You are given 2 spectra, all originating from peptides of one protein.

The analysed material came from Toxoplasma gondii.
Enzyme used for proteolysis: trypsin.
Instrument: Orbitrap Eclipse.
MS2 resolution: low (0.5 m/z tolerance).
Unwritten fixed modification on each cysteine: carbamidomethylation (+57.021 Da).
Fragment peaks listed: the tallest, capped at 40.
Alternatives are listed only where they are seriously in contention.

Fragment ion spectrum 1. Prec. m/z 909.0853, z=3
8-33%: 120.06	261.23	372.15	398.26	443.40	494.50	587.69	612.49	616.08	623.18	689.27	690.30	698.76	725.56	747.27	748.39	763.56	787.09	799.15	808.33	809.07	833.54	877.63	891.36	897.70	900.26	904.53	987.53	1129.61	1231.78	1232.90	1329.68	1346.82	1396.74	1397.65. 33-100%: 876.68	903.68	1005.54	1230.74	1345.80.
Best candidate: SRDTTQSGATFEDVTDECLTLHNK 99%
Assignments: 261.23 is y2 | 398.26 is y3 | 612.49 is y5 | 725.56 is y6 | 1129.61 is y9 | 1230.74 is y10 | 616.08 is y10++ | 1329.68 is y11 | 689.27 is b6 | 833.54 is b8 | 1005.54 is b10 | 1396.74 is b13 | 698.76 is b13++ | 799.15 is b15++ | 987.53 is b10-H2O | 120.06 is immonium F | 1231.78 is y10 isotope | 1397.65 is b13 isotope

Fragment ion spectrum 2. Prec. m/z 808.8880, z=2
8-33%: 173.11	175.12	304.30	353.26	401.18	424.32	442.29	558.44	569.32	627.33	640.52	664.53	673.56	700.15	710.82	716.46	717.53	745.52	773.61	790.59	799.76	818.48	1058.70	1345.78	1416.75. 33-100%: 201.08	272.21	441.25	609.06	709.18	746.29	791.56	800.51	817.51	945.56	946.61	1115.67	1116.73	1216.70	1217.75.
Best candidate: AEAETGLQTFQHER 99%
Assignments: 175.12 is y1 | 304.30 is y2 | 441.25 is y3 | 569.32 is y4 | 716.46 is y5 | 817.51 is y6 | 945.56 is y7 | 1058.70 is y8 | 1115.67 is y9 | 558.44 is y9++ | 1216.70 is y10 | 609.06 is y10++ | 1345.78 is y11 | 673.56 is y11++ | 1416.75 is y12 | 709.18 is y12++ | 773.61 is y13++ | 201.08 is b2 | 272.21 is b3 | 401.18 is b4 | 424.32 is y3-NH3 | 664.53 is y11-H2O++ | 700.15 is y12-H2O++ | 173.11 is a2 | 799.76 is p-H2O++ | 442.29 is y3 isotope | 717.53 is y5 isotope | 818.48 is y6 isotope | 946.61 is y7 isotope | 1116.73 is y9 isotope | 1217.75 is y10 isotope

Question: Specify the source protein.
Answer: SCP family extracellular subfamily protein (TGME49_239890, A0A125YJB6).

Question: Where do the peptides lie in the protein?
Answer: AEAETGLQTFQHER (34-47), SRDTTQSGATFEDVTDECLTLHNK (48-71).

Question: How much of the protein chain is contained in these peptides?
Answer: Coverage 15% (38/246 residues).